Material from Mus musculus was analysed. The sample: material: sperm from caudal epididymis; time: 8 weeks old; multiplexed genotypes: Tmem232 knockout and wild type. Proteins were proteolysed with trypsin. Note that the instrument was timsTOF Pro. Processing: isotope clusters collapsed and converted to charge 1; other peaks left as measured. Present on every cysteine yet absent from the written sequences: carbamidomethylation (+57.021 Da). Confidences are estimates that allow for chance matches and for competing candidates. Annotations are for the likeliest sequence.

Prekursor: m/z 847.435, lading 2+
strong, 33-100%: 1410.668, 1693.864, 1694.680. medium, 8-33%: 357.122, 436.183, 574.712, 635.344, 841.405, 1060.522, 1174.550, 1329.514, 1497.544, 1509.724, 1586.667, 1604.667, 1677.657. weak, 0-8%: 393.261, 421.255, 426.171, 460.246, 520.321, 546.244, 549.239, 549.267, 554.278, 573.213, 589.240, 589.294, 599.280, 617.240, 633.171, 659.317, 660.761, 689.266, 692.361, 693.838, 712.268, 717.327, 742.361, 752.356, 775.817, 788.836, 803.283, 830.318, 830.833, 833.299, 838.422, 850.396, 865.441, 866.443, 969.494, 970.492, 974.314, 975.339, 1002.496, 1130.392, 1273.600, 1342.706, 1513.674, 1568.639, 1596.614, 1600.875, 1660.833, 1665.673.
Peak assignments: 460.246 is y4, 589.294 is y5 +E, 752.356 is y6 +Y, 865.441 is y7 +L, 1002.496 is y8 +H, 1174.550 is y10 +DG, 1273.600 is y11 +V, 1410.668 is y12 +H, 1509.724 is y13 +V, 421.255 is b4, 520.321 is b5 +V, 635.344 is b6 +D, 692.361 is b7 +G, 393.261 is a4, 838.422 is parent-H2O^2, 1693.864 is parent
Match: ALVHVDGHLYELDGR (0.99)
Calculated monoisotopic mass: 1692.8584 Da | Bonds covered: 10 of 14 | Species: Mus musculus | Precursor neutral mass: 1692.855 Da | Termini: one end was not made by the enzyme